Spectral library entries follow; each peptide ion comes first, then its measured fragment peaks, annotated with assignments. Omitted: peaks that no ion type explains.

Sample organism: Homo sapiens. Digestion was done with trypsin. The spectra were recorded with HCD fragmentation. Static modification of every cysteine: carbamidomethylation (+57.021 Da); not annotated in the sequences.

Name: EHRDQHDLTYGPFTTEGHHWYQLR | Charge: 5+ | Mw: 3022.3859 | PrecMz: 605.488
# ProductMz | intensity | assignment
102.056 | 29 | a1
110.072 | 37 | Imm-H
120.082 | 47 | Imm-F
136.076 | 65 | Imm-Y
159.092 | 12 | Imm-W
175.120 | 34 | y1
201.125 | 29 | internal DL-CO
229.119 | 36 | internal DL
288.205 | 13 | y2
450.690 | 22 | b7-H2O(2+)
451.740 | 18 | y6(2+)
459.697 | 24 | b7(2+)
516.240 | 22 | b8(2+)
538.240 | 14 | b4
557.757 | 45 | b9-H2O(2+)
566.765 | 24 | b9(2+)
579.334 | 21 | y4
613.297 | 15 | y9(2+)
639.288 | 12 | b10-H2O(2+)
663.822 | 38 | y10(2+)
667.801 | 40 | b11-H2O(2+)
676.806 | 100 | b11(2+)
714.350 | 59 | y11(2+)
765.409 | 32 | y5
787.883 | 28 | y12(2+)
902.472 | 22 | y6
Conf.: near certain

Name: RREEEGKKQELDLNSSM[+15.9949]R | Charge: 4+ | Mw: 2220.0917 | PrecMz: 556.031
# ProductMz | intensity | assignment
157.109 | 4 | b2(2+)
158.093 | 4 | y1-NH3
175.120 | 15 | y1
205.099 | 11 | y3(2+)
221.631 | 7 | b3(2+)
258.157 | 8 | y2-CH4SO
286.154 | 12 | b4(2+)
313.212 | 13 | b2
345.190 | 16 | y3-CH4SO
409.186 | 12 | y3
432.224 | 58 | y4-CH4SO
443.237 | 10 | b7(2+)
456.246 | 8 | internal LDLN
461.919 | 26 | b11(3+)
496.222 | 37 | y4
500.261 | 25 | b12(3+)
507.279 | 15 | b8(2+)
537.957 | 11 | b13(3+)
538.296 | 14 | b13(3+) iso1
540.033 | 18 | parent-CH4SO(4+)
540.283 | 25 | parent-CH4SO(4+) iso1
546.266 | 100 | y5-CH4SO
554.272 | 7 | b4-NH3
562.802 | 4 | b9-NH3(2+)
571.311 | 7 | b9(2+)
610.264 | 42 | y5
627.320 | 4 | b10-NH3(2+)
635.830 | 11 | b10(2+)
659.351 | 89 | y6-CH4SO
692.374 | 15 | b11(2+)
723.350 | 33 | y6
740.887 | 7 | b12-H2O(2+)
749.889 | 15 | b12(2+)
774.378 | 67 | y7-CH4SO
838.380 | 22 | y7
887.460 | 14 | y8-CH4SO
951.462 | 10 | y8
1016.513 | 7 | y9-CH4SO
Conf.: near certain

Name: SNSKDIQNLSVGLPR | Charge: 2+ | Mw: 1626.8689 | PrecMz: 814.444
# ProductMz | intensity | assignment
175.119 | 8 | y1
202.083 | 15 | b2
216.135 | 25 | internal SK
272.173 | 71 | y2
385.256 | 11 | y3
442.275 | 72 | y4
532.237 | 50 | b5
541.350 | 20 | y5
628.380 | 70 | y6
645.319 | 21 | b6
670.390 | 21 | y12(2+)
713.905 | 51 | y13(2+)
741.466 | 51 | y7
773.389 | 16 | b7
805.441 | 20 | parent-H2O(2+)
805.934 | 69 | parent-NH3(2+)
855.515 | 73 | y8
983.567 | 100 | y9
1096.656 | 66 | y10
1211.663 | 94 | y11
Conf.: near certain